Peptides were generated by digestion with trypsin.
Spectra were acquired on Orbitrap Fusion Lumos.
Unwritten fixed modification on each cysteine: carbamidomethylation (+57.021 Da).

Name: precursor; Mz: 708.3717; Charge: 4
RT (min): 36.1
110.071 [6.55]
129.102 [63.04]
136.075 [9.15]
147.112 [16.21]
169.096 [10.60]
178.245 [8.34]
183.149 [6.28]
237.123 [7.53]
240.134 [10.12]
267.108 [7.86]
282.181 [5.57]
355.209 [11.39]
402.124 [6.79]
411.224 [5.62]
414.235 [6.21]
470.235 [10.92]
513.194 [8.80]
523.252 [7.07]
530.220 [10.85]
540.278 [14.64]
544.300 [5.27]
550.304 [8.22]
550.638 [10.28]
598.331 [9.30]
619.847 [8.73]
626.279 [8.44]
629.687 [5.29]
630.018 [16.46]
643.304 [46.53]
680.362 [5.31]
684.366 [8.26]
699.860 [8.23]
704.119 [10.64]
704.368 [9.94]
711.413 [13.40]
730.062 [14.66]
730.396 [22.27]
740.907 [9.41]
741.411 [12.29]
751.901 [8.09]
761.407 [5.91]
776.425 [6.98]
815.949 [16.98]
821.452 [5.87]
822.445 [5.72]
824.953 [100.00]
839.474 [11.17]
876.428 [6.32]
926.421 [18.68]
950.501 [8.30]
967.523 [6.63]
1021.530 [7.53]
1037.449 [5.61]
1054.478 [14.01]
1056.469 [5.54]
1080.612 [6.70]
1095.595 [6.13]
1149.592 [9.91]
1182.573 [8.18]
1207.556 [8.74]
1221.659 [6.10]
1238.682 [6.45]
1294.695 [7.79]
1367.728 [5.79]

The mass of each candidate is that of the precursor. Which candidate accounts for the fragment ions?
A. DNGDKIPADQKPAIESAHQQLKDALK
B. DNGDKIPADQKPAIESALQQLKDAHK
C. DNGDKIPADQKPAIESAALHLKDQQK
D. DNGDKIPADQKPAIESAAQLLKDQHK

(B)

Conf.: very high
Annotated peaks:
147.112	y1
355.209	y3
470.235	y4
598.331	y5
711.413	y6
839.474	y7
967.523	y8
1080.612	y9
1238.682	y11
619.847	y11++
1367.728	y12
684.366	y12++
740.907	y13++
776.425	y14++
824.953	y15++
550.304	y15+++
730.062	y20+++
402.124	b4
530.220	b5
643.304	b6
926.421	b9
1054.478	b10
1182.573	b11
129.102	y1-H2O
822.445	y7-NH3
950.501	y8-NH3
1221.659	y11-NH3
815.949	y15-H2O++
513.194	b5-NH3
626.279	b6-NH3
1037.449	b10-NH3
704.119	parent-NH3++++
169.096	int. PA
282.181	int. IPA
411.224	int. PAIE
414.235	int. GDKI
540.278	int. PADQK
110.071	imm. H
550.638	y15+++ isotope
704.368	parent-NH3++++ isotope
730.396	y20+++ isotope
741.411	y13++ isotope